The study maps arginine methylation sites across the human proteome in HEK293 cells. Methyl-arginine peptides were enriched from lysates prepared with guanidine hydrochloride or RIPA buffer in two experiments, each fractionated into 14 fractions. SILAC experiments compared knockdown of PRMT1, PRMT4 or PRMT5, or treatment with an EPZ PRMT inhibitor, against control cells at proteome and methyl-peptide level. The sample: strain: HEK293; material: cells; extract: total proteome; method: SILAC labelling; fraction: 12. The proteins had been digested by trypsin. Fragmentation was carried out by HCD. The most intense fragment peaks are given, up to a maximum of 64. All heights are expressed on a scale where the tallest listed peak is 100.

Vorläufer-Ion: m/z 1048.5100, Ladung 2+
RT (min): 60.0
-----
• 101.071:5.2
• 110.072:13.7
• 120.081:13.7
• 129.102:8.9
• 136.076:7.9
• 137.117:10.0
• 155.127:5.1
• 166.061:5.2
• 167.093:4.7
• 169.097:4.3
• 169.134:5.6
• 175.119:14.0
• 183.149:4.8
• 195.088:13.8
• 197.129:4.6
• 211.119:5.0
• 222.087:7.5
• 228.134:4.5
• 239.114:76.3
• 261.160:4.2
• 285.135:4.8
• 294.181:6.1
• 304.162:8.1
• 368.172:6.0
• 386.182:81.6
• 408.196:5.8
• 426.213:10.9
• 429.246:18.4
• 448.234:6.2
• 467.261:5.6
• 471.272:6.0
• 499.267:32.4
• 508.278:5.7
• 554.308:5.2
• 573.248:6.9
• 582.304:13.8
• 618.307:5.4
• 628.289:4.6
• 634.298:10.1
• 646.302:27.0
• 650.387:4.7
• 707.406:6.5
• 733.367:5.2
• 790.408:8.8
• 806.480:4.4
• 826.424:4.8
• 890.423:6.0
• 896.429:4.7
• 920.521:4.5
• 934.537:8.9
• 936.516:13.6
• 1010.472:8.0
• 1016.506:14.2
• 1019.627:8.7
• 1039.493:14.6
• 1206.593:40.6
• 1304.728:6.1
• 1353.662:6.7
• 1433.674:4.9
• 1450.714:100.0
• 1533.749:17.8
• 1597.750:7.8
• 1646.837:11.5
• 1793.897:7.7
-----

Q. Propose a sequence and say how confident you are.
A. THFLM[+15.9949]PFPVNYVGEC[+57.0215]IR
Conf.: very high, 99%

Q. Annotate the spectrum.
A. 110.072 is Imm-H; 120.081 is Imm-F; 136.076 is Imm-Y; 169.134 is internal-PV-CO; 175.119 is y1; 197.129 is internal-PV; 211.119 is a2; 239.114 is b2; 261.160 is internal-FL; 285.135 is internal-HF; 368.172 is b3-H2O; 386.182 is b3; 408.196 is internal-FLM[+15.9949]; 448.234 is y3; 471.272 is a4; 499.267 is b4; 582.304 is b5-CH4SO; 618.307 is a5; 628.289 is b5-H2O; 634.298 is y5; 646.302 is b5; 733.367 is y6; 826.424 is b7-CH4SO; 890.423 is b7; 896.429 is y7; 1010.472 is y8; 1016.506 is precursor-CH4SO 2+; 1206.593 is y10; 1353.662 is y11; 1450.714 is y12; 1533.749 is y13-CH4SO; 1597.750 is y13; 1646.837 is y14-CH4SO; 1793.897 is y15-CH4SO

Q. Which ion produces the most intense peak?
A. m/z 1450.714 is y12: the last 12 residues (PFPVNYVGECIR), charge 1+.

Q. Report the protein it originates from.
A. Presequence protease, mitochondrial (PITRM1, Q5JRX3), residues 855 to 871.

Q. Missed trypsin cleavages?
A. Missed sites: 0.

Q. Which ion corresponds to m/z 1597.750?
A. m/z 1597.750 is due to y13, that is, the last 13 residues (MPFPVNYVGECIR), charge 1+.